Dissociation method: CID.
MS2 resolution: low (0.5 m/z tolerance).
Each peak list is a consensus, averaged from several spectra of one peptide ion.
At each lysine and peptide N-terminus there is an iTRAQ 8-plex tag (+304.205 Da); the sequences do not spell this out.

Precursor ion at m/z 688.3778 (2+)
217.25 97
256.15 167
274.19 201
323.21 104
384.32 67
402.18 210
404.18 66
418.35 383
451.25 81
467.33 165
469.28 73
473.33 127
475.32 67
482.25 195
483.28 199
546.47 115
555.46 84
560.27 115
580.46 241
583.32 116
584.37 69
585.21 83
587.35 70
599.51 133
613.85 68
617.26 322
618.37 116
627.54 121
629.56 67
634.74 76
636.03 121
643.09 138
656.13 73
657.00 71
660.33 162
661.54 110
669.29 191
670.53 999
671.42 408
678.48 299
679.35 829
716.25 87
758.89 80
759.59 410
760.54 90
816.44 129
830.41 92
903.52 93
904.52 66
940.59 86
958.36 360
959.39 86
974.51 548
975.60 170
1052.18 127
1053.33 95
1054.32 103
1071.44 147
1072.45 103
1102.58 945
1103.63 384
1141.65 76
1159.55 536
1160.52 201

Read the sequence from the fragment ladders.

The neutral mass calculated from the precursor m/z 688.3778 and charge 2+ is 1374.741 Da.

y series read C-terminus first; origin at water plus a proton (19.018):
y2 217.25: +198.23 = a mass that would fit P + T, or V + V
y3 274.19: +56.94 = G
y4 402.18: +127.99 = Q
y5 473.33: +71.15 = A
y6 560.27: +86.94 = S
y7 617.26: +56.99 = G
y8 716.25: +98.99 = V
y9 830.41: +114.16 = N
y? 958.36: +127.95 = a mass that would fit Q, or A + G
MH+ exceeds the last y ion by 417.39, corresponding to L/I with the terminal +304.21

b ladder, starting at 1.007 for a proton, read from the N-terminus:
b1 418.35: +417.34 = L/I with the terminal +304.21
b2 475.32: +56.97 = G
b3 546.47: +71.15 = A
b4 660.33: +113.86 = N
b5 759.59: +99.26 = V
b6 816.44: +56.85 = G
b7 903.52: +87.08 = S
b8 974.51: +70.99 = A
b9 1102.58: +128.07 = Q
b10 1159.55: +56.97 = G
Final b -> MH+ less water: 198.19 = a mass that would fit P + T, or V + V

From these steps alone: LGANVGSAQG[198.23 Da]. Read L as L or I.

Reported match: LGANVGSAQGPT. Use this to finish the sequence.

PT accounts for the 198.23 gap (calc. 198.100).
Total: 1374.741 Da calculated, 1374.741 Da from the precursor.

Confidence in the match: 99%
Fragment assignments:
* 217.25 = y2
* 256.15 = y3-H2O
* 274.19 = y3
* 384.32 = y4-H2O
* 402.18 = y4
* 418.35 = b1
* 473.33 = y5
* 475.32 = b2
* 546.47 = b3
* 560.27 = y6
* 617.26 = y7
* 618.37 = y7 13C
* 660.33 = b4
* 679.35 = parent-H2O^2
* 716.25 = y8
* 759.59 = b5
* 760.54 = b5 13C
* 816.44 = b6
* 830.41 = y9
* 903.52 = b7
* 904.52 = b7 13C
* 958.36 = y11
* 959.39 = y11 13C
* 974.51 = b8
* 975.60 = b8 13C
* 1102.58 = b9
* 1103.63 = b9 13C
* 1141.65 = b10-H2O
* 1159.55 = b10
* 1160.52 = b10 13C